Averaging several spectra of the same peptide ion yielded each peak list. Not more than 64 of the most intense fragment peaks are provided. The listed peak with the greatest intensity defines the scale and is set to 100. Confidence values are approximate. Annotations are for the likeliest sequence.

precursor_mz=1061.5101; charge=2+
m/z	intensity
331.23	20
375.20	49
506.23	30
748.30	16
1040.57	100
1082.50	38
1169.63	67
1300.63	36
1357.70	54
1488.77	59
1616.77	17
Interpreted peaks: 331.23 (y3 +IAK), 1040.57 (y10), 1169.63 (y11 +E), 1300.63 (y12 +M), 1357.70 (y13 +G), 1488.77 (y14 +M), 1616.77 (y15 +Q), 375.20 (b3 +NLF), 506.23 (b4 +M), 1082.50 (b9), 748.30 (b6-NH3)
Putative IDs:
* NLFMQMGMEPNENAAIIAK: fairly high, 90%
Modified residues: none; Formula: C91H148N24O28S3; From protein: Neurabin-1 (Ppp1r9a, O35867); Protein's organism: Rattus norvegicus

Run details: The sample originates from Rattus norvegicus. Fragmentation used: CID. Fragment masses are of low resolution, good to about 0.5 m/z.